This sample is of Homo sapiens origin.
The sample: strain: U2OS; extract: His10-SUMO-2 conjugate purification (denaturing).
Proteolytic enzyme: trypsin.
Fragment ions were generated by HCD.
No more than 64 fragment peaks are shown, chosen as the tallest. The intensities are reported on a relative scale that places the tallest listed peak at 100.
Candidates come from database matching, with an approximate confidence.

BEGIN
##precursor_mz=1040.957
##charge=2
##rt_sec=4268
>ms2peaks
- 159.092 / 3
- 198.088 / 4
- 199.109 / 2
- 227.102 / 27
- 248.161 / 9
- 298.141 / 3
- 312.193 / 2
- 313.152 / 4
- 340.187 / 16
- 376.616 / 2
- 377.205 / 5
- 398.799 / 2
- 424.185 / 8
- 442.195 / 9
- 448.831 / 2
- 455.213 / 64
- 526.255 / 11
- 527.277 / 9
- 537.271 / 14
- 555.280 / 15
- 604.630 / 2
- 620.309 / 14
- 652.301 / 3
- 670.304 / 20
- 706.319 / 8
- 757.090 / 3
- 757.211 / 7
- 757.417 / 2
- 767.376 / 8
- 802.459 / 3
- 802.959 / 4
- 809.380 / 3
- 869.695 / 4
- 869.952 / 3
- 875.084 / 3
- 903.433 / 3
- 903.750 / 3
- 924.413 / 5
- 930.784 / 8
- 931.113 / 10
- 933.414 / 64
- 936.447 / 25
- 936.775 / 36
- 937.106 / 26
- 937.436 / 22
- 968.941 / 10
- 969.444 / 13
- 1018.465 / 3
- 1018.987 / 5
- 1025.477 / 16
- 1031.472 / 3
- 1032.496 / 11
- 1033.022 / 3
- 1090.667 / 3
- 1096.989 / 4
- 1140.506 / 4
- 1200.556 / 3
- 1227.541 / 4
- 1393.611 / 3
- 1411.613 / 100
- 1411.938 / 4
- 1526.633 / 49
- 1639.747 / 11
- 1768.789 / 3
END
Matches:
* GSAPEIDPSSDGSNFGWETK (very high)
Modified residues: none | Matched intensity: 69% | Bonds covered: 13 of 19 | Protein match: Inactive histone-lysine N-methyltransferase 2E (KMT2E, Q8IZD2) | Taxon: Homo sapiens | Order not fixed by the main ion series: G1-S2, P8-S9, G12-N14, G16-W17, T19-K20
Peaks accounted for:
- 159.092: imm W
- 198.088: b3-H2O
- 199.109: PE-CO internal
- 227.102: PE internal
- 248.161: y2
- 298.141: APE internal
- 313.152: b4
- 340.187: PEI internal
- 377.205: y3
- 424.185: b5-H2O
- 442.195: b5
- 455.213: PEID internal
- 537.271: b6-H2O
- 555.280: b6
- 620.309: y5
- 652.301: b7-H2O
- 670.304: b7
- 706.319: y13++
- 767.376: y6
- 924.413: y17-H2O++
- 933.414: y17++
- 968.941: y18++
- 969.444: y18++ isotope
- 1025.477: y9
- 1140.506: y10
- 1227.541: y11
- 1393.611: y13-H2O
- 1411.613: y13
- 1526.633: y14
- 1639.747: y15
- 1768.789: y16